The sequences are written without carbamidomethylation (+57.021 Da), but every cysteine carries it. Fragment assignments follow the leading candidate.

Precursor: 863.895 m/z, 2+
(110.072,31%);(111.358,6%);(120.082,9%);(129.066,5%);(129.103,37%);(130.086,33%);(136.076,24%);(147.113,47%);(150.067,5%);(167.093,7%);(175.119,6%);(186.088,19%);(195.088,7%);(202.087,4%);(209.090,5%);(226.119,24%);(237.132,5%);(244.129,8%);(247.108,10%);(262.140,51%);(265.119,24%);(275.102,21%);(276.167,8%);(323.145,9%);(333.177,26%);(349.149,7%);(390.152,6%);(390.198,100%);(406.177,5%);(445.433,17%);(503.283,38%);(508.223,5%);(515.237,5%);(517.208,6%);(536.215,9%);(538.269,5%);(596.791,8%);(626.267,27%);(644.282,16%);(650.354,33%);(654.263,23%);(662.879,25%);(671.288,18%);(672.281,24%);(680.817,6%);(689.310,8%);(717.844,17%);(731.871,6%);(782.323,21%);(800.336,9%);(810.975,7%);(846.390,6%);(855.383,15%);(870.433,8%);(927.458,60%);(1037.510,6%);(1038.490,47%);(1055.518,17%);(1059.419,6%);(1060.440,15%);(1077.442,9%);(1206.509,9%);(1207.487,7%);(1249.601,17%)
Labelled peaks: 110.07 -> immonium H; 120.08 -> immonium F; 129.07 -> int. GA; 129.10 -> y1-H2O; 130.09 -> y1-NH3; 136.08 -> immonium Y; 147.11 -> y1; 167.09 -> int. GH-CO; 186.09 -> int. GQ; 195.09 -> int. GH; 244.13 -> y2-H2O; 262.14 -> y2; 265.12 -> a2; 275.10 -> b2-H2O; 323.15 -> int. QGH; 333.18 -> y3; 349.15 -> int. YGQ; 390.20 -> y4; 503.28 -> y5; 517.21 -> b5-H2O; 596.79 -> y11++; 644.28 -> a6; 650.35 -> y6; 654.26 -> b6-H2O; 672.28 -> b6; 680.82 -> y13-NH3++; 717.84 -> y14++; 782.32 -> b7-H2O; 800.34 -> b7; 855.38 -> precursor-NH3++; 870.43 -> y8; 927.46 -> y9; 1038.49 -> y10-NH3; 1055.52 -> y10; 1059.42 -> b10-H2O; 1077.44 -> b10; 1206.51 -> b11-H2O; 1207.49 -> b11-NH3; 1249.60 -> y12
What it could be: {"EYGQGHQGGYFLGAN(deam)K": "99%"}
Monoisotopic mass: 1725.7747 Da | Explained intensity: 78% | Cleavages seen: 12 of 15 | Protein match: Mitogen-activated protein kinase kinase kinase kinase 3 (MAP4K3, Q8IVH8) | Location: 378-393 | Observed mass: 1725.775 Da | Residues whose order the peaks leave open: E1-Y2, G3-Q4, G9-Y10

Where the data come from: The biological source of the sample is Homo sapiens. For these spectra the fragmentation method was HCD.